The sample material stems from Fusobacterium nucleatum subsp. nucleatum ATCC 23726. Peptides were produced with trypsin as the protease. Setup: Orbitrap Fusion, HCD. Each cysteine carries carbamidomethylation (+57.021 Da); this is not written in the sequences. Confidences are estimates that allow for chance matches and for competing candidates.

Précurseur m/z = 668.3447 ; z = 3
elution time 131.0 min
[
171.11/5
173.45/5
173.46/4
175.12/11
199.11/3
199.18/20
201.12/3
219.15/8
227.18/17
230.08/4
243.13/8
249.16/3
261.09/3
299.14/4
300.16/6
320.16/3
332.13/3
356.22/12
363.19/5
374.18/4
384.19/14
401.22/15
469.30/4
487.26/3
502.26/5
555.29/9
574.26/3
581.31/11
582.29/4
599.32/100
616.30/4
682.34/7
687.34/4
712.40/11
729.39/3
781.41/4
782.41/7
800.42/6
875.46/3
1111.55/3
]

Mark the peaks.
{"175.12": "y1", "401.22": "y3", "502.26": "y4", "599.32": "y5", "300.16": "y5++", "712.40": "y6", "875.46": "y7", "227.18": "b2", "356.22": "b3", "469.30": "b4", "729.39": "b6", "800.42": "b7", "384.19": "y3-NH3", "581.31": "y5-H2O", "582.29": "y5-NH3", "782.41": "b7-H2O", "199.18": "a2", "171.11": "internal AV", "199.11": "internal PT", "230.08": "internal DN", "243.13": "internal LE", "261.09": "internal ME", "332.13": "internal MEA", "374.18": "internal ELM", "487.26": "internal LELM"}

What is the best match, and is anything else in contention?
* ILELMEAVDNYIPTPER (prob. 99%)

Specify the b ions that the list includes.
b2, b3, b4, b6 and b7.